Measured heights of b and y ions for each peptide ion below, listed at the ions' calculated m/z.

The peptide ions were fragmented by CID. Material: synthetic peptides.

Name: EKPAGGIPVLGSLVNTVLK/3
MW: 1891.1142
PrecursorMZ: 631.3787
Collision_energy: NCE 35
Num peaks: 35
258.145 3 b2
260.197 5 y2
359.265 4 y3
375.711 2 b8^2
393.758 4 y7^2
425.245 9 b9^2
426.235 1 b4
437.274 3 y8^2
460.313 8 y4
465.785 4 y9^2
481.787 27 b10^2
510.298 12 b11^2
522.327 16 y10^2
540.278 1 b6
553.814 15 b12^2
574.356 30 y5
610.356 56 b13^2
620.387 27 y12^2
653.362 12 b7
659.890 14 b14^2
673.424 100 y6
705.440 6 y14^2
716.912 9 b15^2
767.435 6 b16^2
786.508 13 y7
816.970 8 b17^2
817.996 17 y17^2
849.483 15 b9
873.540 33 y8
930.562 47 y9
962.567 8 b10
1019.588 3 b11
1043.646 8 y10
1106.620 2 b12
1142.714 1 y11

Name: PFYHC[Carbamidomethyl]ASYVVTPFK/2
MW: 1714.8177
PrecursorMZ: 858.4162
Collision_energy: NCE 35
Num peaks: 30
245.128 3 b2
294.181 7 y2
391.234 54 y3
408.192 8 b3
492.282 34 y4
513.711 3 b8^2
545.251 19 b4
563.245 6 b9^2
591.350 12 y5
612.779 3 b10^2
654.824 40 y11^2
663.303 3 b11^2
690.419 12 y6
705.281 22 b5
711.829 2 b12^2
736.356 71 y12^2
776.318 18 b6
785.363 2 b13^2
809.890 23 y13^2
863.350 3 b7
940.514 26 y8
1011.551 47 y9
1026.414 19 b8
1125.482 35 b9
1171.582 100 y10
1224.551 57 b10
1308.641 62 y11
1325.598 64 b11
1471.704 14 y12
1569.719 4 b13

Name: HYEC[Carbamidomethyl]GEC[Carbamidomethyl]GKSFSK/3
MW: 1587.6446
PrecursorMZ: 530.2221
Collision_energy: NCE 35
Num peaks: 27
234.145 8 y2
295.605 2 b4^2
301.130 34 b2
327.184 6 y6^2
381.213 6 y3
388.637 9 b6^2
407.200 44 y7^2
430.172 15 b3
468.245 27 y4
471.721 6 y8^2
500.232 30 y9^2
561.211 3 b9^2
580.247 24 y10^2
590.203 11 b4
596.340 11 y5
604.727 4 b10^2
644.768 64 y11^2
647.224 22 b5
653.362 27 y6
678.261 6 b11^2
721.777 10 b12^2
726.300 100 y12^2
776.267 45 b6
813.392 25 y7
936.297 9 b7
993.319 6 b8
999.456 4 y9

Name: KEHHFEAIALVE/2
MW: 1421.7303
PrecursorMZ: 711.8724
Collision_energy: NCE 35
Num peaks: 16
247.129 3 y2
431.250 2 y4
496.751 3 b8^2
532.263 19 b4
588.812 65 b10^2
615.371 2 y6
638.346 100 b11^2
679.331 4 b5
744.414 1 y7
808.374 3 b6
879.411 2 b7
992.495 10 b8
1028.541 2 y9
1063.532 7 b9
1165.600 1 y10
1176.616 9 b10

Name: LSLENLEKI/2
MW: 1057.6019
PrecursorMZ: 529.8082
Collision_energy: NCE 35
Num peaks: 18
201.123 26 b2
251.665 2 y4^2
260.197 49 y2
314.207 3 b3
389.239 25 y3
429.750 33 y7^2
443.250 25 b4
464.261 51 b8^2
473.266 13 y8^2
502.324 12 y4
557.293 12 b5
616.366 44 y5
670.377 16 b6
745.409 52 y6
799.420 78 b7
858.493 100 y7
927.515 64 b8
945.525 36 y8

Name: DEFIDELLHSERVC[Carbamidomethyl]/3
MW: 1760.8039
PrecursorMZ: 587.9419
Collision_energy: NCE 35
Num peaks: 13
217.613 4 y3^2
245.077 11 b2
392.145 8 b3
394.179 3 y6^2
450.721 2 y7^2
505.229 4 b4
507.263 12 y8^2
571.785 3 y9^2
620.256 1 b5
629.298 47 y10^2
685.840 27 y11^2
759.375 100 y12^2
792.389 1 b13^2

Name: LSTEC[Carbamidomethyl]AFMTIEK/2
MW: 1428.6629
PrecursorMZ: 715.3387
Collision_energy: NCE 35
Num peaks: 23
276.155 10 y2
302.171 4 b3
389.239 17 y3
431.214 10 b4
490.287 46 y4
500.236 15 y8^2
564.757 12 y9^2
591.244 12 b5
615.281 85 y10^2
621.328 48 y5
658.797 19 y11^2
662.281 12 b6
768.396 56 y6
809.350 10 b7
839.433 48 y7
940.390 17 b8
999.464 100 y8
1041.438 8 b9
1128.506 33 y9
1154.522 6 b10
1229.554 29 y10
1283.565 12 b11
1316.586 6 y11

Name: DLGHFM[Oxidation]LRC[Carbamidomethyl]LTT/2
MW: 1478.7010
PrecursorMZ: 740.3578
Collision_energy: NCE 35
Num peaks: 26
221.113 1 y2
229.118 1 b2
286.140 1 b3
415.697 1 b7^2
423.199 20 b4
455.728 3 y7^2
494.228 11 y4
529.262 4 y8^2
570.267 23 b5
573.763 36 b9^2
597.792 22 y9^2
626.302 54 y10^2
630.305 58 b10^2
650.329 44 y5
680.829 100 b11^2
682.844 49 y11^2
717.302 21 b6
763.413 23 y6
830.387 17 b7
910.448 33 y7
986.488 16 b8
1057.517 48 y8
1146.518 3 b9
1194.576 2 y9
1251.597 5 y10
1259.602 6 b10

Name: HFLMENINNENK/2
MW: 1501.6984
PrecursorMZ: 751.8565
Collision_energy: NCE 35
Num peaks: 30
261.156 13 y2
285.135 50 b2
386.676 2 b6^2
390.198 5 y3
398.219 11 b3
423.209 2 y7^2
443.218 2 b7^2
487.731 5 y8^2
500.239 4 b8^2
504.241 12 y4
529.259 11 b4
553.251 7 y9^2
609.793 1 y10^2
618.284 32 y5
621.782 13 b10^2
658.302 23 b5
678.804 6 b11^2
683.327 18 y11^2
731.368 21 y6
772.345 16 b6
845.411 33 y7
885.429 35 b7
974.454 30 y8
999.472 15 b8
1105.494 63 y9
1113.515 10 b9
1218.578 100 y10
1242.557 23 b10
1356.600 10 b11
1365.647 27 y11

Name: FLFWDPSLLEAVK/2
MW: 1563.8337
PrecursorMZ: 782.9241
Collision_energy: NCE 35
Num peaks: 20
261.160 11 b2
317.218 2 y3
408.228 18 b3
446.261 5 y4
559.345 5 y5
594.307 14 b4
652.848 58 y11^2
672.429 1 y6
709.334 51 b5
759.461 3 y7
856.514 100 y8
893.419 1 b7
971.541 82 y9
1006.503 4 b8
1119.587 5 b9
1157.620 67 y10
1248.630 4 b10
1304.688 40 y11
1319.667 3 b11
1418.735 7 b12

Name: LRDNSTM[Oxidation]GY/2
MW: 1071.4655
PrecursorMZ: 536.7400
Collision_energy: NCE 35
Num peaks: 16
182.081 15 y1
239.103 52 y2
270.192 6 b2
385.219 3 b3
386.138 33 y3
417.692 7 b7^2
446.203 26 b8^2
487.186 15 y4
499.262 11 b4
574.218 6 y5
586.294 15 b5
687.342 32 b6
688.261 9 y6
803.288 10 y7
834.377 100 b7
891.399 29 b8

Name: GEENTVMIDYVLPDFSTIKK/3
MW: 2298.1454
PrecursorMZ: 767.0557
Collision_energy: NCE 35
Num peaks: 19
316.114 3 b3
362.224 2 y6^2
430.157 2 b4
468.263 10 y8^2
524.805 3 y9^2
531.205 6 b5
576.372 1 y5
630.273 8 b6
655.871 6 y11^2
713.385 7 y12^2
723.440 4 y6
835.447 100 y14^2
838.467 3 y7
874.398 1 b8
884.981 58 y15^2
935.520 37 y8
992.527 40 y17^2
1048.604 34 y9
1057.048 47 y18^2

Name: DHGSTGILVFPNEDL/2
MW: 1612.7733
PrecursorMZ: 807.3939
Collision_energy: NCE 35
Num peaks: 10
587.267 42 y5
668.300 12 b7
684.333 3 b13^2
734.336 97 y6
741.847 4 b14^2
781.384 9 b8
833.404 4 y7
880.452 100 b9
946.488 9 y8
1027.521 49 b10